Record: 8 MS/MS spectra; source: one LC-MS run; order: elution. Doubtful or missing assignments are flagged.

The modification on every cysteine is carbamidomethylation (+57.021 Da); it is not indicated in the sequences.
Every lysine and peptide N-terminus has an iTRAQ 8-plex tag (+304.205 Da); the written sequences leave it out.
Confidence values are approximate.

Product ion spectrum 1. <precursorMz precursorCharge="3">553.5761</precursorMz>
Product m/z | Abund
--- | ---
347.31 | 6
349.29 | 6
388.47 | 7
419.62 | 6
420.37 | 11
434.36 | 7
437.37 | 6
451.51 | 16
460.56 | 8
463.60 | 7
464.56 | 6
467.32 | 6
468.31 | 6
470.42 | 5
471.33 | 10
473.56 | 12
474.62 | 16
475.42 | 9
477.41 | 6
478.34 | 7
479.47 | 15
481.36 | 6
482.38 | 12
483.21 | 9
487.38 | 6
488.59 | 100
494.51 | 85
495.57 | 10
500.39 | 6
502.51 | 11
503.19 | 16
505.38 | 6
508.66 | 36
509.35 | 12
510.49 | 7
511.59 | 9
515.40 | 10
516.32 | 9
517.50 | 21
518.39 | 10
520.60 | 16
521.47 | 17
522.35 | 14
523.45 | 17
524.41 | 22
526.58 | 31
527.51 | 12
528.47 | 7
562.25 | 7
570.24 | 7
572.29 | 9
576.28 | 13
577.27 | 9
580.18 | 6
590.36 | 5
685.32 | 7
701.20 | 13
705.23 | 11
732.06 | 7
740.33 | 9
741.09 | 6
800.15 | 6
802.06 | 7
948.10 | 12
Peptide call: unidentified

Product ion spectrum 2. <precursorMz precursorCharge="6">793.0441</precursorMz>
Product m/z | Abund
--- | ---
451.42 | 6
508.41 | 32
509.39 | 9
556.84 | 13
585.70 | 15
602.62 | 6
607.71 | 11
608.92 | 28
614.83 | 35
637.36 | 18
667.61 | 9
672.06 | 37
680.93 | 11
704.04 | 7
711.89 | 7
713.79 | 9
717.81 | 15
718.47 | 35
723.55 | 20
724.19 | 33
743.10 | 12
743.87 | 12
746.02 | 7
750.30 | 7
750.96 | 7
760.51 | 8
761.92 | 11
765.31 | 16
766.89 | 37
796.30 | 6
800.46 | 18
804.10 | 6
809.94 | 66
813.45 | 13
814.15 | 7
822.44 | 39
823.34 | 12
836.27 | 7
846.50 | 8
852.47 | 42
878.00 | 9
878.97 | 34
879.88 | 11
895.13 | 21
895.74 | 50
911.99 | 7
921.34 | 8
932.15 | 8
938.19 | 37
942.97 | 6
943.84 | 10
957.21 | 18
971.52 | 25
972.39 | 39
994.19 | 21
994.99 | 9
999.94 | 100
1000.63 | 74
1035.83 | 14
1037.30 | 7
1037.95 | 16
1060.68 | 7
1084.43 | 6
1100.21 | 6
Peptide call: no peptide assigned

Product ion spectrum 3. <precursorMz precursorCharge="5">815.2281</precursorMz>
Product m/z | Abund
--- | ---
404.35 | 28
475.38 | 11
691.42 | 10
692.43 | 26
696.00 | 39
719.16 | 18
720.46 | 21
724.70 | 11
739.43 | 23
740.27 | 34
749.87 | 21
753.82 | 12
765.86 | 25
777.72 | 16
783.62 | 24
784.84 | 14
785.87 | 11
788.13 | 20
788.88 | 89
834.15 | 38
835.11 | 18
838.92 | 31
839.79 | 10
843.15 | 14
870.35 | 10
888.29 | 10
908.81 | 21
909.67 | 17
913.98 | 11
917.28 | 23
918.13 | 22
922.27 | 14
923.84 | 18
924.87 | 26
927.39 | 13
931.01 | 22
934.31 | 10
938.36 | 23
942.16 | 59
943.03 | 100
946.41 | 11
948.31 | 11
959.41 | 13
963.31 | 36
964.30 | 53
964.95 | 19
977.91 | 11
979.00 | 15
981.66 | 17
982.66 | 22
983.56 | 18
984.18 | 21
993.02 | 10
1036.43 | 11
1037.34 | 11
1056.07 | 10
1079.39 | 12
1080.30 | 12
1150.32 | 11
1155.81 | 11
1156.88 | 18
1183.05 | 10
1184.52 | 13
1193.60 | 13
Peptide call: unknown

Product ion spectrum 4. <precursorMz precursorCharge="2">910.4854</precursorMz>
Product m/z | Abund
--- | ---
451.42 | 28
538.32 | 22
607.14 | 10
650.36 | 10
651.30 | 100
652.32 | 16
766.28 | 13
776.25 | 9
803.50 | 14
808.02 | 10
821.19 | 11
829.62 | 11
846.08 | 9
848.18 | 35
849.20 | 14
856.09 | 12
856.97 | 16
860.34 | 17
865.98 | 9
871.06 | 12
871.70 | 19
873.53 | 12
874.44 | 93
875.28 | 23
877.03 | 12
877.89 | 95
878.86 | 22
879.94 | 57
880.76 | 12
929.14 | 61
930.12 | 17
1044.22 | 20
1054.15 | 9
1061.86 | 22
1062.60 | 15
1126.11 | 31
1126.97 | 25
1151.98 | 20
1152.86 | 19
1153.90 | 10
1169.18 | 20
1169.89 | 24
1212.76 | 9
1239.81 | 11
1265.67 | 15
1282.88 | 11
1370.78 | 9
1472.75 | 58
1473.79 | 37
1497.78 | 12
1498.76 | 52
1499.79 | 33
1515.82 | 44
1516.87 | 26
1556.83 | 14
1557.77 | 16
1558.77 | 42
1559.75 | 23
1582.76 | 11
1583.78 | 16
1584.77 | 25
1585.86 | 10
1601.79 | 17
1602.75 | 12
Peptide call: no confident match

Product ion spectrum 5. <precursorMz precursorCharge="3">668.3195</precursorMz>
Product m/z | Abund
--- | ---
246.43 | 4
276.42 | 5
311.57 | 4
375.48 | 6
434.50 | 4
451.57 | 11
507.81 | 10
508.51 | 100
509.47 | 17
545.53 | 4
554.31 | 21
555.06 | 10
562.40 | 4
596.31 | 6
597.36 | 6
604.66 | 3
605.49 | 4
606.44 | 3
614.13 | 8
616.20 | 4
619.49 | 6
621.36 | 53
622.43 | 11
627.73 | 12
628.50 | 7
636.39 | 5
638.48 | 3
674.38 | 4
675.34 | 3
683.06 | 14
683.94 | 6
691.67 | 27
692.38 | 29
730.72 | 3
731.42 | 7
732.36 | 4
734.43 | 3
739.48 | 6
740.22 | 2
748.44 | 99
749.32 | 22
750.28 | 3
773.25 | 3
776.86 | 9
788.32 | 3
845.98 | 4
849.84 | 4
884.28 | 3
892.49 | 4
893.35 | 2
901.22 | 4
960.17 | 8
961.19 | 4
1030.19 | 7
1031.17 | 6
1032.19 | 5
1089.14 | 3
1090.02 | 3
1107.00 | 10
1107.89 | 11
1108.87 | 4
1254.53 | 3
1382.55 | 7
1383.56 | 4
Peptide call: unidentified

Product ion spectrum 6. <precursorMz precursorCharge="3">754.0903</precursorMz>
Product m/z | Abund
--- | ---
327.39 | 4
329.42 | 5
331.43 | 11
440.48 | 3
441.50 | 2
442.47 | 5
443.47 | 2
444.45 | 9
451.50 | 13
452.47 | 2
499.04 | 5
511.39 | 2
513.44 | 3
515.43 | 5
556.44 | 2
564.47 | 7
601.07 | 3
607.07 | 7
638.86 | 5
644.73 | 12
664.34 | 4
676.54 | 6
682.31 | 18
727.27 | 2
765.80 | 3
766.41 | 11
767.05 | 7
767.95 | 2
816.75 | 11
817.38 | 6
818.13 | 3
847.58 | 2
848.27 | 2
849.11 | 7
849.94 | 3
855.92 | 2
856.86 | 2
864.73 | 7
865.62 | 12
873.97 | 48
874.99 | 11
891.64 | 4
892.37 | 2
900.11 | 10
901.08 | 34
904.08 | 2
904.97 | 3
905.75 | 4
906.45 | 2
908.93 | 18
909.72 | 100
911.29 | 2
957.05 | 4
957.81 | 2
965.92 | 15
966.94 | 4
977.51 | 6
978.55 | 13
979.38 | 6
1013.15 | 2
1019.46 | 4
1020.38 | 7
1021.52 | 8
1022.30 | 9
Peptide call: unknown

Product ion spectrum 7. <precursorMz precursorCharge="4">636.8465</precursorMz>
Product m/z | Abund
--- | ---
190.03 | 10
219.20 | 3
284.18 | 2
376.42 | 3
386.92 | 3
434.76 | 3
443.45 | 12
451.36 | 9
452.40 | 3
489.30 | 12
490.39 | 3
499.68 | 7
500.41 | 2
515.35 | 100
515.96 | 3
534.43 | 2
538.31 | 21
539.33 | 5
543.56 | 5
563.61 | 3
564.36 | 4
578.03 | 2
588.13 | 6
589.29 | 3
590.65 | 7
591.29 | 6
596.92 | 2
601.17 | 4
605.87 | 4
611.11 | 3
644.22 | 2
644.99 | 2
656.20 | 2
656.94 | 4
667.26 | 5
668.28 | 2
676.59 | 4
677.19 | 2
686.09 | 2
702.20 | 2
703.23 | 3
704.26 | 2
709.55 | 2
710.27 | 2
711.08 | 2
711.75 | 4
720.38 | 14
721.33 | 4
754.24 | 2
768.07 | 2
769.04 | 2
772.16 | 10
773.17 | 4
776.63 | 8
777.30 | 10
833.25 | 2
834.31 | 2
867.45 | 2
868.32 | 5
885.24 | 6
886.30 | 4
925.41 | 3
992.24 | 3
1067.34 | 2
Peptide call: unassigned

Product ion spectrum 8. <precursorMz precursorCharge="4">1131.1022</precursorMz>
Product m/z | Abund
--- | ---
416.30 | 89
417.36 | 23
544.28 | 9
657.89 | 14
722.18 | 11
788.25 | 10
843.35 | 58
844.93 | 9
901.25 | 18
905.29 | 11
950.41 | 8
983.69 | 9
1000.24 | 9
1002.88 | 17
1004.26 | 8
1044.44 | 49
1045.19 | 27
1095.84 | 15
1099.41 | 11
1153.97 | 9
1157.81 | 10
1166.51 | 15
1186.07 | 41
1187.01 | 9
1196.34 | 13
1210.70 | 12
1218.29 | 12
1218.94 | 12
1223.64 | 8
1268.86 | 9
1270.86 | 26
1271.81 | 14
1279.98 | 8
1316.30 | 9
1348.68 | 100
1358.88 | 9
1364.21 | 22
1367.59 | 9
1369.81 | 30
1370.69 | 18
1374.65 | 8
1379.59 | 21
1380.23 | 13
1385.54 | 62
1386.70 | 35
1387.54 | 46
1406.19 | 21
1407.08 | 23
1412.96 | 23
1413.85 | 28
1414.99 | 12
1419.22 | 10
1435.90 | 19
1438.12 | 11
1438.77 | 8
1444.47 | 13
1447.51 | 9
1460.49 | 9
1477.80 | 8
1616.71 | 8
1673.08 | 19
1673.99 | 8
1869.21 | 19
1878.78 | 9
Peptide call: no confident match

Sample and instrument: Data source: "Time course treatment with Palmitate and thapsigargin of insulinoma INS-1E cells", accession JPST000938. Derived from Rattus rattus. Experimental condition: material: INS-1E insulinoma cells; strain: INS-1E. Protease used: trypsin. Instrument: LTQ Orbitrap Velos, CID. Expect fragment mass errors of up to 0.5 m/z.